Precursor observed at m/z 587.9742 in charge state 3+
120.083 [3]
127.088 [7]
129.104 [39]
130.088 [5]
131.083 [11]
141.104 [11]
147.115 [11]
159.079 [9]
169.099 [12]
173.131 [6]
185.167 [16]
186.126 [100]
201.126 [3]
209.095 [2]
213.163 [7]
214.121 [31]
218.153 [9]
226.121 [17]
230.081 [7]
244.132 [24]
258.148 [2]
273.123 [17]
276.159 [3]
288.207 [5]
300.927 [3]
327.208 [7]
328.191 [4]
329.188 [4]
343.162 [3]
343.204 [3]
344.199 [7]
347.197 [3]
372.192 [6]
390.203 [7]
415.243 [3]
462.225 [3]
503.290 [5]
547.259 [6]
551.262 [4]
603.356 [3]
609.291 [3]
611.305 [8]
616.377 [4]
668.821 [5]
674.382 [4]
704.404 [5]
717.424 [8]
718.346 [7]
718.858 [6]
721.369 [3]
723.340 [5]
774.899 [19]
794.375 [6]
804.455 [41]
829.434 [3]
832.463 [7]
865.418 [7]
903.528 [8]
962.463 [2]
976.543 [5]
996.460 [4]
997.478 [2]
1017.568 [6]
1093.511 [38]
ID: NVLVDKPMAANFDEAK [almost certain, 99%]
Mods: none
Formula: C77H124N20O25S
Mass error: +13.6 ppm
Share of listed intensity explained: 59%
Measured neutral mass: 1760.901 Da
Interpreted peaks: 120.083 [Imm-F], 129.104 [y1-18], 130.088 [y1-17], 147.115 [y1], 185.167 [int. VL-28], 186.126 [a2], 201.126 [y2-17], 213.163 [int. VL], 214.121 [b2], 218.153 [y2], 244.132 [int. DK], 327.208 [b3], 328.191 [int. LVD], 329.188 [y3-18], 343.204 [int. VDK], 347.197 [y3], 462.225 [y4], 547.259 [y10^2+], 609.291 [y5], 611.305 [y11^2+], 668.821 [y12^2+], 723.340 [y6], 774.899 [y14^2+], 794.375 [y7], 865.418 [y8], 996.460 [y9], 1093.511 [y10]
Probably mixed in: SANVSTLLNEK [z=2] - 159.079 [b2], 273.123 [b3], 276.159 [y2], 372.192 [b4], 390.203 [y3], 503.290 [y4], 616.377 [y5], 717.424 [y6], 804.455 [y7], 903.528 [y8], 1017.568 [y9]

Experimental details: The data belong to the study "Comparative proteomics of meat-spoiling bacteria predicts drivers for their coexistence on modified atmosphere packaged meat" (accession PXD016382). Sample details: material: bacterial cells; medium: meat simulation medium; time: exponential growth phase. enzyme=trypsin. Tandem mass spectra were obtained on Q Exactive HF-X by means of HCD fragmentation.